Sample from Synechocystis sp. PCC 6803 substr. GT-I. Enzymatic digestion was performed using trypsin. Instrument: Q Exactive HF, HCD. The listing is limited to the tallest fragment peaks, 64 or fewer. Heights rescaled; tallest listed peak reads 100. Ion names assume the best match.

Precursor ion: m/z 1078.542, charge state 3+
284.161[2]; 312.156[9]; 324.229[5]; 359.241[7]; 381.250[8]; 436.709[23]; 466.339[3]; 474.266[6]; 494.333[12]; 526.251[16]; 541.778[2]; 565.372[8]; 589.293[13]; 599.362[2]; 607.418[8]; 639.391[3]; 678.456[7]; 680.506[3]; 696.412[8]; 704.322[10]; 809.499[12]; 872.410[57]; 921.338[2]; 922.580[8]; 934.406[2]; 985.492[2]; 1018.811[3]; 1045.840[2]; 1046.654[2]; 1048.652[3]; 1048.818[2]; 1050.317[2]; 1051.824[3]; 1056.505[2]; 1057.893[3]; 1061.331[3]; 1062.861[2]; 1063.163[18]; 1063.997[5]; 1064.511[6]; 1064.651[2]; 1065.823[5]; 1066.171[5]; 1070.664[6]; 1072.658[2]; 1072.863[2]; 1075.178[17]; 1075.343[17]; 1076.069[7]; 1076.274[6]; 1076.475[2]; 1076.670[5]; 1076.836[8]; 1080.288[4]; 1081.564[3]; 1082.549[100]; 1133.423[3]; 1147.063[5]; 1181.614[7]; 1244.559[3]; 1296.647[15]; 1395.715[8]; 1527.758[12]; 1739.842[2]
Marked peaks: {"internal PDV": 312.156, "internal IPI": 324.229, "y3": 359.241, "b4": 381.250, "y8^2+": 436.709, "a5": 466.339, "y4": 474.266, "b5": 494.333, "internal PDVVD": 526.251, "y10^2+": 541.778, "y5": 589.293, "b6": 607.418, "internal PIIAML": 639.391, "b7": 678.456, "y6": 704.322, "b8": 809.499, "y8": 872.410, "b9": 922.580, "y9": 985.492, "precursor-NH3^3+": 1072.863, "y10": 1082.549, "y11": 1181.614, "y12": 1296.647, "y13": 1395.715, "b14": 1527.758, "b16": 1739.842}
Call: LGIPIIAMLDTNC(+57.02)DPDVVDVPIPAN(+0.98)DDAIR [99%]
Bonds covered: 18 of 29; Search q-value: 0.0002; Source protein: Small ribosomal subunit protein uS2 (rpsB, P74071); Residues the ladder does not order: L1-P4, D10-D14, P15-D16, P23-A24, A28-R30